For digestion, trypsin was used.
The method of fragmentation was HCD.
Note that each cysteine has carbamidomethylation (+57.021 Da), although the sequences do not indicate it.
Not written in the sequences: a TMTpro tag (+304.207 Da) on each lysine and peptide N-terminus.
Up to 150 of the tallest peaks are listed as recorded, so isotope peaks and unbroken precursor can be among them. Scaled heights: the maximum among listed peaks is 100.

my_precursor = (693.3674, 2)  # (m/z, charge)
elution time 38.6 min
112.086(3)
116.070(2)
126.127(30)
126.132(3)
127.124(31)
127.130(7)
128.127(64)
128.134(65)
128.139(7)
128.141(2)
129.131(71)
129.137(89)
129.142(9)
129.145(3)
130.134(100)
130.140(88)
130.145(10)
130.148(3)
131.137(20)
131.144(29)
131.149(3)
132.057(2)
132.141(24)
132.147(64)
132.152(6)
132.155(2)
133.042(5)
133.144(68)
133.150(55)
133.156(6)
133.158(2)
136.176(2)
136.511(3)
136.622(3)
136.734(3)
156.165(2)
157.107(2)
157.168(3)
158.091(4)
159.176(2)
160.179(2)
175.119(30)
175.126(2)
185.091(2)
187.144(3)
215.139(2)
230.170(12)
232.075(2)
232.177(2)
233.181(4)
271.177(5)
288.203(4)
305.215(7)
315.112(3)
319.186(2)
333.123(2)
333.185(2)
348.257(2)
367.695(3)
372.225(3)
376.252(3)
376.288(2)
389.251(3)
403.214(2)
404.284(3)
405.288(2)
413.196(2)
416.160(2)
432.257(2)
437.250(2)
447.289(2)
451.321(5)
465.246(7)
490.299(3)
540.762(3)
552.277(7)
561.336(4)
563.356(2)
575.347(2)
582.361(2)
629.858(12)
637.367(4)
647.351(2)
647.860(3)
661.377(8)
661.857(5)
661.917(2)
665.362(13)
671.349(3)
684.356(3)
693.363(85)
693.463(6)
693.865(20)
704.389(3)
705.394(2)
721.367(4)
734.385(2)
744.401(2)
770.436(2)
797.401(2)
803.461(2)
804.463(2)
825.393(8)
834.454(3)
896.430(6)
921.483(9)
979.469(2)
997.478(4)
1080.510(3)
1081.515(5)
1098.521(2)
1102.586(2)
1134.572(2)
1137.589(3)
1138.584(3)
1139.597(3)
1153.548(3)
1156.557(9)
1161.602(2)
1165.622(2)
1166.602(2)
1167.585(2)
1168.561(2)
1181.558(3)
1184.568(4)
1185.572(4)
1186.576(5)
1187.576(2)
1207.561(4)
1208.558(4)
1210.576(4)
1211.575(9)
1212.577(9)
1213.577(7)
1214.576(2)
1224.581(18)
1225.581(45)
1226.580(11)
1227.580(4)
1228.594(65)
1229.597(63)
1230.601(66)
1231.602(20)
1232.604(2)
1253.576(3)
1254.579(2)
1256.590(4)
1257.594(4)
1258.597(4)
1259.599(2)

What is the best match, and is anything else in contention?
1. CSICATTLR (confidence 99%)

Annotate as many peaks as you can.
112.09: Imm-R-NH3, 126.13: reporter, 126.13: reporter, 127.12: reporter, 127.13: reporter, 128.13: reporter, 128.13: reporter, 128.14: reporter, 128.14: reporter, 129.13: reporter, 129.14: reporter, 129.14: reporter, 129.15: reporter, 130.13: reporter, 130.14: reporter, 130.15: reporter, 130.15: reporter, 131.14: reporter, 131.14: reporter, 131.15: reporter, 132.14: reporter, 132.15: reporter, 132.15: reporter, 132.16: reporter, 133.04: Imm-C(cam), 133.14: reporter, 133.15: reporter, 133.16: reporter, 157.11: y1-H2O, 158.09: y1-NH3, 175.12: y1, 271.18: y2-NH3, 288.20: y2, 305.22: intact tag, 315.11: internal CAT-H2O, 333.12: internal CAT, 372.23: y3-NH3, 389.25: y3, 437.25: a1, 465.25: b1, 490.30: y4, 552.28: b2, 561.34: y5, 637.37: a3, 647.35: b3-H2O, 665.36: b3, 684.36: precursor-H2O++, 693.36: precursor++, 693.87: precursor++ 13C, 721.37: y6, 797.40: a4, 825.39: b4, 834.45: y7, 896.43: b5, 921.48: y8, 979.47: b6-H2O, 997.48: b6, 1080.51: b7-H2O, 1098.52: b7

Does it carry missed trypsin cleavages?
The peptide contains none.